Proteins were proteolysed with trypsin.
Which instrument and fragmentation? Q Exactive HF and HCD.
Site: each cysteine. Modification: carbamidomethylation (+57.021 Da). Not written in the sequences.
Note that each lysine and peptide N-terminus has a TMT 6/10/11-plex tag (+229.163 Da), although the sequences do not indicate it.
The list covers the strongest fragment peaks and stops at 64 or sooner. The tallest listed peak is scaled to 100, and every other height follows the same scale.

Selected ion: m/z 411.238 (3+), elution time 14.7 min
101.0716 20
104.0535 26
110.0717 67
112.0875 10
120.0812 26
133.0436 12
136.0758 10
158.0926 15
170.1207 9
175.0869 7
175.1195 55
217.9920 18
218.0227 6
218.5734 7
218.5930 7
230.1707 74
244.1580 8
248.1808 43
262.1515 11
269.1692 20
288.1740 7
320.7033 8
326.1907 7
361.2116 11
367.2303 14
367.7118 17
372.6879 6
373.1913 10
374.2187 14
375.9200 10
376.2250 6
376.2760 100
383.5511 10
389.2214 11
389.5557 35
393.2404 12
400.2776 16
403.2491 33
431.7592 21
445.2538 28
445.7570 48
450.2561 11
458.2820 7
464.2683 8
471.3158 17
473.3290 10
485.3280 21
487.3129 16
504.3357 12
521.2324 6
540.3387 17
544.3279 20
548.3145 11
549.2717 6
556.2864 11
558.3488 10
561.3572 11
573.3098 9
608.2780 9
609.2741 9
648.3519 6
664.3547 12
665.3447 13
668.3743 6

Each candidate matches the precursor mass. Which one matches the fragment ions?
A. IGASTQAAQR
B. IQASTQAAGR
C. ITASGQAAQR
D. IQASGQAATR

IGASTQAAQR, candidate A. The b and y ions that match come to 7 for A, 3 for B, 4 for C and 2 for D.

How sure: 0.99
Peak labels: 101.0716 (Imm-Q) | 112.0875 (Imm-R-NH3) | 158.0926 (y1-NH3+) | 175.1195 (y1+) | 230.1707 (whole tag) | 372.6879 (y7-NH3++) | 374.2187 (y3+) | 400.2776 (b2+) | 445.2538 (y4+) | 471.3158 (b3+) | 540.3387 (b4-H2O+) | 556.2864 (y5-NH3+) | 558.3488 (b4+) | 573.3098 (y5+)